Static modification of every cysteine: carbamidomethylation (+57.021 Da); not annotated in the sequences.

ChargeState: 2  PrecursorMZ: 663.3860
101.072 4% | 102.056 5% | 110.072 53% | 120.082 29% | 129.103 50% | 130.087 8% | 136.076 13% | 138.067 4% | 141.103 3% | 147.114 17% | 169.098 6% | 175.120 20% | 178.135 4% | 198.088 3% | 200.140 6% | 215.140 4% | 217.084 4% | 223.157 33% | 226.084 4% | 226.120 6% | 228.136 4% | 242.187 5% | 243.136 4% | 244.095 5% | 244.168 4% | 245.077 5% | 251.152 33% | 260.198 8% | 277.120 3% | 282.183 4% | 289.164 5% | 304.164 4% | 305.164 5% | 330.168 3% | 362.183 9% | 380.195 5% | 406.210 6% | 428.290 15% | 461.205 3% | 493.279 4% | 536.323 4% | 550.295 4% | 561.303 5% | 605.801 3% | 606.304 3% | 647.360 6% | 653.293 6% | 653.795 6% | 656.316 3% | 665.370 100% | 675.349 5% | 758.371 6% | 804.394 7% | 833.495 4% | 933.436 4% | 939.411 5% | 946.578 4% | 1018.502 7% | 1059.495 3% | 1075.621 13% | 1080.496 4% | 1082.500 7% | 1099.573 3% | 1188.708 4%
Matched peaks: 147.114 [y1] | 260.198 [y2] | 428.290 [y4] | 833.495 [y7] | 946.578 [y8] | 1075.621 [y9] | 1188.708 [y10] | 251.152 [b2] | 380.195 [b3] | 493.279 [b4] | 129.103 [y1-H2O] | 130.087 [y1-NH3] | 242.187 [y2-H2O] | 362.183 [b3-H2O] | 223.157 [a2] | 282.183 [PAL internal] | 406.210 [YNK internal] | 102.056 [immonium E] | 110.072 [immonium H] | 136.076 [immonium Y]
What it could be:
#1 HLELYNKPALK [very high, 99%]
PTMs: none | Elemental formula: C62H100N16O16 | Mass error: +5.4 ppm | Bond coverage: 7 of 10 | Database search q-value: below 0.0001 | Protein match: Uncharacterized protein (CAALFM_C203450WA, A0A1D8PGU5) | Residues: 388-398 | Protein's organism: Candida albicans | Measured neutral mass: 1324.757 Da

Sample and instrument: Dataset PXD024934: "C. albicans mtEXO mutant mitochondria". Sample organism: Candida albicans. Conditions of this sample: material: isolated mitochondria; extract: FASP trypsin digest. The digest was prepared with trypsin. Tandem mass spectra were obtained on LTQ Orbitrap Elite by means of HCD fragmentation.